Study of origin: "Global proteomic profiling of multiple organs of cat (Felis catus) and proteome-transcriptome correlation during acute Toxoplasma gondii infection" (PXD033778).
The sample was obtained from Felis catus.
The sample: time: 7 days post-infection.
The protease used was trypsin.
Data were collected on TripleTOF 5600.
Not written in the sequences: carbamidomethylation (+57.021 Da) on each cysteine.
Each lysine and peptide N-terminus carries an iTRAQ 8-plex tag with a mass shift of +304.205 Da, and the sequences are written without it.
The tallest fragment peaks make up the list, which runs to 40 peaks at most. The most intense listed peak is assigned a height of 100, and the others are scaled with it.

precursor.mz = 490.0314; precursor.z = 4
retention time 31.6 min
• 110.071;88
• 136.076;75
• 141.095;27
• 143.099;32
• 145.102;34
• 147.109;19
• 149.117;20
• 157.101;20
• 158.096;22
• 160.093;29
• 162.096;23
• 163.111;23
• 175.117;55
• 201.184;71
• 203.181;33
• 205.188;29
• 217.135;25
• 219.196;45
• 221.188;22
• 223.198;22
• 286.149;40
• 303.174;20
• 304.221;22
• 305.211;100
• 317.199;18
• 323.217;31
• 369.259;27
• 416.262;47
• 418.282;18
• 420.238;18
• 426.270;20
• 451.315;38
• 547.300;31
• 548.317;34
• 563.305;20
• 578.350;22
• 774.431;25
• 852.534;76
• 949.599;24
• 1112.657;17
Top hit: KDPYANLMLQR
Est. probability: 0.99
Other contenders: n/a
Elemental formula: C73[13C]14H145N23[15N]2O23S
Intensity explained: 42%
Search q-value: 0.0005
Precursor neutral mass: 1956.096 Da
Assignments:
y(1)	175.117
y(2)	303.174
y(3)	416.262
y(4)	547.300
y(6)	774.431
b(1)²⁺	369.259
b(2)	852.534
b(3)	949.599
b(4)	1112.657
y(2)-NH3	286.149
b(4)-NH3²⁺	548.317
immonium Y	136.076
tag ion	305.211